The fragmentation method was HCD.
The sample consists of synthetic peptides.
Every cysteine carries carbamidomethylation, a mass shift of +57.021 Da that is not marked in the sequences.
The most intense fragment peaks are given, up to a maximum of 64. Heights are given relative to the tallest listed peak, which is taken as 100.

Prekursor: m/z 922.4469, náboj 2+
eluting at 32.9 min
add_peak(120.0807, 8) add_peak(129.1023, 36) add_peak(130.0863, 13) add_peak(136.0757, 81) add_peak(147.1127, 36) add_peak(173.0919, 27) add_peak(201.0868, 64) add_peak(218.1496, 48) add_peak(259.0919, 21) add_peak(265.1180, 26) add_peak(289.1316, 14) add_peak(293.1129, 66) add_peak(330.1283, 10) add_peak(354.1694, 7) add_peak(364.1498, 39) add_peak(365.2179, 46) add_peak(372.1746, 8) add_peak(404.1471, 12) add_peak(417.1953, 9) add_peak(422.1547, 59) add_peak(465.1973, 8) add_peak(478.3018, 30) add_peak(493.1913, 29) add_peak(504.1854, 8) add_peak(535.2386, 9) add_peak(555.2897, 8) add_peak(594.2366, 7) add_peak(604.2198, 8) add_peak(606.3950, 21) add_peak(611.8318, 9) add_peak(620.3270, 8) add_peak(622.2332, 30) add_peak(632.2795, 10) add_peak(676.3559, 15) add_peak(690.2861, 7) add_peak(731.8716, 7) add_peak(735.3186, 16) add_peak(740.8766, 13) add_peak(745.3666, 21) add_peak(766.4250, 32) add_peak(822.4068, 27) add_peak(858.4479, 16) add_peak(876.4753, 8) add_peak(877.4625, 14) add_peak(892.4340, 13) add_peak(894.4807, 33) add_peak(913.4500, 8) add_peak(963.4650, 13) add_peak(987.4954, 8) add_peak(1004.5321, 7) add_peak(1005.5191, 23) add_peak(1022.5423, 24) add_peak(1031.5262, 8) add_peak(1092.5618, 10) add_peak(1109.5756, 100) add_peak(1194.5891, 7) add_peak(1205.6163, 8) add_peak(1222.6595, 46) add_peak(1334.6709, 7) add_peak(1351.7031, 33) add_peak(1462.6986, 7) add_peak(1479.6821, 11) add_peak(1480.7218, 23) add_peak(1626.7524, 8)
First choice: AEYEELSQQCKLFAK
Certainty: 99%
Modified residues: only the fixed ones; Formula: C81H126N20O27S; Mass error: -1.6 ppm; Share of listed intensity explained: 86%; Measured neutral mass: 1842.879 Da; Order taken from the database: A1-E2
Identified fragments:
immonium F	120.0807
y1-H2O	129.1023
y1-NH3	130.0863
immonium Y	136.0757
y1	147.1127
a2	173.0919
b2	201.0868
y2	218.1496
internal EE	259.0919
internal EY-CO	265.1180
internal CK	289.1316
internal EY	293.1129
b3	364.1498
y3	365.2179
internal EEL	372.1746
internal EYE-H2O	404.1471
internal EYE	422.1547
a4	465.1973
y4	478.3018
b4	493.1913
internal SQQC	504.1854
internal YEEL	535.2386
y9++	555.2897
a5	594.2366
b5-H2O	604.2198
y5	606.3950
y10++	611.8318
b5	622.2332
y11++	676.3559
y12-H2O++	731.8716
b6	735.3186
y12++	740.8766
y6	766.4250
y13++	822.4068
y7-NH3	877.4625
y7	894.4807
precursor-H2O++	913.4500
y8-NH3	1005.5191
y8	1022.5423
y9	1109.5756
y10	1222.6595
y11-NH3	1334.6709
y11	1351.7031
b12	1479.6821
b13	1626.7524